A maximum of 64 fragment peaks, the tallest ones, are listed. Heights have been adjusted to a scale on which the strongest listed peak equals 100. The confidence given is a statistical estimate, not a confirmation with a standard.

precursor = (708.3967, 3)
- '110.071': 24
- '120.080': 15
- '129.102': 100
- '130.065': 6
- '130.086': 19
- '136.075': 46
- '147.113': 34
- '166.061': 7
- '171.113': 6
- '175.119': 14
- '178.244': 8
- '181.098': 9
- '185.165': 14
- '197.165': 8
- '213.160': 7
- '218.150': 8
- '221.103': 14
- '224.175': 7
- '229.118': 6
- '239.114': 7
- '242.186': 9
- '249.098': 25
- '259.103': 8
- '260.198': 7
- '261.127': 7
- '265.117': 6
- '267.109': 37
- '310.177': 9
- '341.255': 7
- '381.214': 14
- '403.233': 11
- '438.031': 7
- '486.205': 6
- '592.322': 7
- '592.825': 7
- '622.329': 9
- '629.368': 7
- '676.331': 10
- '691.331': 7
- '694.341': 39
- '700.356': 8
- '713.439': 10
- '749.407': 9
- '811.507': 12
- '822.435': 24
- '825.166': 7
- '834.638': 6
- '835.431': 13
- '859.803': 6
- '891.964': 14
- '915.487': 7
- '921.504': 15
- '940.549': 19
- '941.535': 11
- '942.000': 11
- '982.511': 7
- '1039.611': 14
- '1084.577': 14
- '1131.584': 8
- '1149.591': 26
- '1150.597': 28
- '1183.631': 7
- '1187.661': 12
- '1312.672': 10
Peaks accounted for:
y(1)-H2O	129.10
y(1)-NH3	130.09
imm(Y)	136.08
y(1)	147.11
y(2)	218.15
b(2)-H2O	224.18
b(2)	242.19
internal-SNG	259.10
b(3)	341.26
y(3)	381.21
y(10)(2+)	592.32
y(10)(2+) isotope	592.83
y(6)-H2O	676.33
y(6)	694.34
b(8)	811.51
y(7)	822.44
y(15)(2+)	835.43
y(16)(2+)	891.96
y(8)	921.50
b(9)	940.55
b(10)	1039.61
y(9)	1084.58
y(10)	1183.63
y(11)	1312.67
First choice: KLVLSNGVEVYVKPTDYAK - very high, 99%
Modified residues: none | Intensity explained: 51% | Cleavages seen: 12 of 18 | Observed mass: 2122.168 Da

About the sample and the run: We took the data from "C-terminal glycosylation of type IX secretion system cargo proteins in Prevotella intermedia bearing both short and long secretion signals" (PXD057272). The sample originates from Prevotella intermedia ATCC 25611 = DSM 20706. Digest: trypsin. Mass spectrometer: Orbitrap Fusion Lumos.